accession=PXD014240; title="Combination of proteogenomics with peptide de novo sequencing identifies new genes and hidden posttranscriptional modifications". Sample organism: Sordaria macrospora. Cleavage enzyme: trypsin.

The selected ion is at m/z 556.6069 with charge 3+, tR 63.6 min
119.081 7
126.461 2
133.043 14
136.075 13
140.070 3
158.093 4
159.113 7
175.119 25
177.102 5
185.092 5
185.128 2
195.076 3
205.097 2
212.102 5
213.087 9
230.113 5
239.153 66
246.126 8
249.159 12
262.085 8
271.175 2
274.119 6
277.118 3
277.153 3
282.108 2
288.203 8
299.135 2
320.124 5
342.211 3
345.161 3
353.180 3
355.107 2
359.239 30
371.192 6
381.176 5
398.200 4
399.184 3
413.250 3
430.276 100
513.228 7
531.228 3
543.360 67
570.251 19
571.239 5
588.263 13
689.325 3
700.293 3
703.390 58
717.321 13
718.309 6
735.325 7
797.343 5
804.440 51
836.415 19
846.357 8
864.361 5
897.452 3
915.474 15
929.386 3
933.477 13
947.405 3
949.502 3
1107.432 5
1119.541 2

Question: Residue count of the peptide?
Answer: 15 residues long.

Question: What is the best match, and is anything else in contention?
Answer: QTSVDGFETC[Carbamidomethyl]IAALR
Confidence: high, 99%

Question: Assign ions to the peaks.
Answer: 175.119 -> y1 +R; 288.203 -> y2 +L; 359.239 -> y3 +A; 430.276 -> y4 +A; 543.360 -> y5 +I; 703.390 -> y6 +C[Carbamidomethyl]; 804.440 -> y7 +T; 933.477 -> y8 +E; 230.113 -> b2 +QT; 588.263 -> b6; 735.325 -> b7 +F; 158.093 -> y1-NH3; 271.175 -> y2-NH3; 342.211 -> y3-NH3; 413.250 -> y4-NH3; 915.474 -> y8-H2O; 212.102 -> b2-H2O; 213.087 -> b2-NH3; 299.135 -> b3-H2O; 398.200 -> b4-H2O; 399.184 -> b4-NH3; 513.228 -> b5-H2O; 570.251 -> b6-H2O; 571.239 -> b6-NH3; 717.321 -> b7-H2O; 718.309 -> b7-NH3; 846.357 -> b8-H2O; 947.405 -> b9-H2O; 1107.432 -> b10-H2O; 177.102 -> internal-GF-CO; 185.128 -> internal-IA; 205.097 -> internal-GF; 246.126 -> internal-C[Carbamidomethyl]I-CO; 262.085 -> internal-TC[Carbamidomethyl]; 274.119 -> internal-C[Carbamidomethyl]I; 277.118 -> internal-FE; 320.124 -> internal-DGF; 345.161 -> internal-C[Carbamidomethyl]IA; 133.043 -> imm C(cam)

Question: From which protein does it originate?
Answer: AB hydrolase-1 domain-containing protein (SMACR_04114, A0A8S8ZHP4), residues 202 to 216.

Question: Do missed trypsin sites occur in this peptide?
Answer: Zero missed sites.

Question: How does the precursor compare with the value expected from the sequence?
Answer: The m/z calculates to 556.6068, so the error is +0.2 ppm.